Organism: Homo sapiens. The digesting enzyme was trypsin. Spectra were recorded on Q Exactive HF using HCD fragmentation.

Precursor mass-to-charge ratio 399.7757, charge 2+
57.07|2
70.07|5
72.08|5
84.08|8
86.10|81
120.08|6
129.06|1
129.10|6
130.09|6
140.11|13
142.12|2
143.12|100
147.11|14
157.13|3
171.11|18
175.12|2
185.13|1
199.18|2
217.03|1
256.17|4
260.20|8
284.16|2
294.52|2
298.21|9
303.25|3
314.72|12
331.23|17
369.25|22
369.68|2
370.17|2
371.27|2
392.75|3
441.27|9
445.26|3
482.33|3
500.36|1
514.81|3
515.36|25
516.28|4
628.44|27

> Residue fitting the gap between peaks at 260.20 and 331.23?
With a residue mass of 71.04, alanine (A) matches the gap of 71.03.

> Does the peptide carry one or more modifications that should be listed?
Yes. Modification entry: propionylation on K4.

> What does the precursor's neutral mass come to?
797.537 Da, i.e. (m/z − 1.00728) × 2.

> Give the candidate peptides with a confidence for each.
GLLK[Propionyl]ALK
Est. probability: 85%

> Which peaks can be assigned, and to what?
147.11 y1 +K
260.20 y2 +L
331.23 y3 +A
515.36 y4 +K[Propionyl]
628.44 y5 +L
314.72 y5++
371.27 y6++ +L
171.11 b2 +GL
129.10 y1-H2O
130.09 y1-NH3
143.12 a2
157.13 int. AL-CO
185.13 int. AL
256.17 int. K[Propionyl]A
298.21 int. LK[Propionyl]
369.25 int. LK[Propionyl]A
482.33 int. LLK[Propionyl]A
84.08 imm K-NH3
86.10 imm L/I

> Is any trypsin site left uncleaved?
Zero.

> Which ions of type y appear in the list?
y1, y2, y3, y4, y5 and y6.

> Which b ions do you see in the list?
b2.

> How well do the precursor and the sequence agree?
Referenced to the computed m/z of 399.7760, the error is -0.8 ppm.